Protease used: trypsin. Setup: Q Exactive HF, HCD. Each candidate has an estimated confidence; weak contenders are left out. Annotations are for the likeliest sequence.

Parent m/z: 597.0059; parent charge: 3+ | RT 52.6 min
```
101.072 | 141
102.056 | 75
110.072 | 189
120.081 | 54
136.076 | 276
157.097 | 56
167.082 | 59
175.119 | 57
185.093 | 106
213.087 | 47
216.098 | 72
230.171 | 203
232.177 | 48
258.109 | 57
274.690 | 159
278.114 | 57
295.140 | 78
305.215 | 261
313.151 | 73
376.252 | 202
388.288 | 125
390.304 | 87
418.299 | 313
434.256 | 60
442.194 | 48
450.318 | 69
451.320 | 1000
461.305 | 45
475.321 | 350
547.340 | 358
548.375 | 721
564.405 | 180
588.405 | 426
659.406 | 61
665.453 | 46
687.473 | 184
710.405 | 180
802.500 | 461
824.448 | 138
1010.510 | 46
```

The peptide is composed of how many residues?
Number of residues: 10.

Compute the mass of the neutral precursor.
With 1.00728 as the proton mass, (m/z − 1.00728) × 3 = 1787.996 Da.

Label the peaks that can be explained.
102.056 immonium E; 136.076 immonium Y; 305.215 tag ion; 390.304 a1; 418.299 b1; 451.320 y1; 547.340 b2; 564.405 y2; 665.453 y3; 710.405 b3; 824.448 b4; 1010.510 b6

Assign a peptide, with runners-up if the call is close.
{"[+304.2071]-IEYNADNTIK[+304.2071]": 0.99}